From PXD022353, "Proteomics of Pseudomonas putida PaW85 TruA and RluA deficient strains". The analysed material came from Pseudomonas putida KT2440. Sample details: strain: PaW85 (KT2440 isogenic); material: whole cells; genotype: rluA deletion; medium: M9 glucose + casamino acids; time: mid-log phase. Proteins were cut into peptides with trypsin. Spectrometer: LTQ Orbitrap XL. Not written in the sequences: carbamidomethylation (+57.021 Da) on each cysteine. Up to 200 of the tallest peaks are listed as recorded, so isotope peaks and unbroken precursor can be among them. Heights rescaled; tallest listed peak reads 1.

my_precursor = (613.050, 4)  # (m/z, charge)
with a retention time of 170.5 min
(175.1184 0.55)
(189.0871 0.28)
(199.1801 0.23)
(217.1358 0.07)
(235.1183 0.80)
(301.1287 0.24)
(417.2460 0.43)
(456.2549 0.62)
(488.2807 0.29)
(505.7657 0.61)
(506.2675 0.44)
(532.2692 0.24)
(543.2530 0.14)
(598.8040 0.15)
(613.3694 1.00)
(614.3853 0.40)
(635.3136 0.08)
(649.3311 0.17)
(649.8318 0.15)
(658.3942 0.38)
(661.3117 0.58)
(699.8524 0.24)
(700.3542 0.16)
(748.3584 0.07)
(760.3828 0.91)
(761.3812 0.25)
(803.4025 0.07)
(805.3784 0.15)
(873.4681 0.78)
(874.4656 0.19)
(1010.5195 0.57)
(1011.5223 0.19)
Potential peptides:
* STPHASLENNTTWHLVEDLER | 99%
Calculated monoisotopic mass: 2448.1670 Da
Cleavages seen: 11 of 20
Protein's organism: Pseudomonas putida
Residues the ladder does not order: S1-T2, P3-N10, L19-E20
Fragment ions: y6 760.3828 | internal-PH 235.1183 | y7 873.4681 | y8 2+ 505.7657 | y5 661.3117 | y8 1010.5195 | y1 175.1184 | internal-PHASL 506.2675 | y3 417.2460 | b2 189.0871 | y6 isotope 761.3812 | y4 532.2692 | y11 2+ 699.8524 | y7 isotope 874.4656 | y8 isotope 1011.5223 | y10 2+ 649.3311 | y11 2+ isotope 700.3542 | b8-H2O 805.3784 | y10 2+ isotope 649.8318 | y9 2+ 598.8040 | internal-PHASLE 635.3136 | y12-NH3 2+ 748.3584